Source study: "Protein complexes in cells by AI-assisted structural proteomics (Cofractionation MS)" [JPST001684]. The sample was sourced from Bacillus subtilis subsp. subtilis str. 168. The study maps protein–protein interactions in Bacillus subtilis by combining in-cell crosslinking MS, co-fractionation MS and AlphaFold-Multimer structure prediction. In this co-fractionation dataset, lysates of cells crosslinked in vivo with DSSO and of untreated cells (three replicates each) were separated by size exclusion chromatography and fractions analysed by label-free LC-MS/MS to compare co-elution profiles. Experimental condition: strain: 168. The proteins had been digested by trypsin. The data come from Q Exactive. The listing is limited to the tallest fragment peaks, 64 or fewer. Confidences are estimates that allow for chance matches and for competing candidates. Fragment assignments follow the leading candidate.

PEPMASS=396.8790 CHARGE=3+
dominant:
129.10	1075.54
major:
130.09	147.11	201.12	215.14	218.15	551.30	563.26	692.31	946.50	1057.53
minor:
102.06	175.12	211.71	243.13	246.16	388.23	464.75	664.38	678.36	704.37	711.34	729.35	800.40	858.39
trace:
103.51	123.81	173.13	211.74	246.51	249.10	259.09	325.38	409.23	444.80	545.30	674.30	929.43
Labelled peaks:
- imm(E), 102.06
- y1-H2O, 129.10
- y1-NH3, 130.09
- y1, 147.11
- y2-NH3, 201.12
- a2, 215.14
- y2, 218.15
- b2, 243.13
- internal EE, 259.09
- y7++, 409.23
- y8-H2O++, 464.75
- y6, 704.37
- y8, 946.50
- y9-H2O, 1057.53
- y9, 1075.54
Assignment: LEELSRNEAK
Confidence: very high, 99%
Calculated monoisotopic mass: 1187.6146 Da
Error: +0.5 ppm
Bond coverage: 6 of 9
Protein's organism: Bacillus subtilis
Measured neutral mass: 1187.615 Da